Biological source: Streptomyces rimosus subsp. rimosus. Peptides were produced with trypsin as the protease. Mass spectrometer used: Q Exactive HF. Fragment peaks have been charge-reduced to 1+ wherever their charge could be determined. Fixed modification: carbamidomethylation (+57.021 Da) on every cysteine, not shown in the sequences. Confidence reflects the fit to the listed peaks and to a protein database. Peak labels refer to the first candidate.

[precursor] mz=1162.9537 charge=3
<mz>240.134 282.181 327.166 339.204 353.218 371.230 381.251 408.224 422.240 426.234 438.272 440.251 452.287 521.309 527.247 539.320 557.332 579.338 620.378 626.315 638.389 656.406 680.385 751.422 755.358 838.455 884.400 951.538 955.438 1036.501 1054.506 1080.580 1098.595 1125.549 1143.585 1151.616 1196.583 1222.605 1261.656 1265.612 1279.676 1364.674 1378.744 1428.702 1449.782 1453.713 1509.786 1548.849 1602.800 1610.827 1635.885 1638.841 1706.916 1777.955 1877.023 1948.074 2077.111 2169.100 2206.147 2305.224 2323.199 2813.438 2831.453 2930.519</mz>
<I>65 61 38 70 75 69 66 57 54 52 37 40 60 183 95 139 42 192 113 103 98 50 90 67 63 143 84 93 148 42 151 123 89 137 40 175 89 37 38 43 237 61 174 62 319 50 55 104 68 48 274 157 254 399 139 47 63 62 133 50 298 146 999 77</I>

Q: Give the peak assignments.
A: 353.22 (b4-H2O), 371.23 (b4), 452.29 (b5-H2O), 527.25 (internal PTEAQ), 539.32 (b6-H2O), 557.33 (b6), 579.34 (y5), 626.32 (internal PTEAQV), 638.39 (b7-H2O), 680.39 (y6), 751.42 (y7), 838.46 (y8), 951.54 (y9), 1080.58 (y10), 1151.62 (y11), 1261.66 (y12-H2O), 1279.68 (y12), 1378.74 (y13), 1449.78 (y14), 1548.85 (y15), 1610.83 (b16), 1635.89 (y16), 1706.92 (y17), 1777.96 (y18), 1877.02 (y19), 1948.07 (y20), 2077.11 (y21), 2206.15 (y22), 2305.22 (y23), 2813.44 (y28-H2O), 2831.45 (y28), 2930.52 (y29)

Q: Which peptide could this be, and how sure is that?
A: LVGTVSVPTEAQVEEAVAASVAVQAELSATPAHVR, probability 0.99

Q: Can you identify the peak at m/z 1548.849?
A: At m/z 1548.849: y15, corresponding to the last 15 residues (VAVQAELSATPAHVR), charge 1+.

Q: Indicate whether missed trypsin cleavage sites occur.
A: It has none.

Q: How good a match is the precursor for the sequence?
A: Computed m/z 1162.9528, giving +0.8 ppm error.

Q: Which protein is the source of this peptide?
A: NADP-dependent glyceraldehyde-3-phosphate dehydrogenase (gapN, A0ABY3YYS0), residues 30 to 64.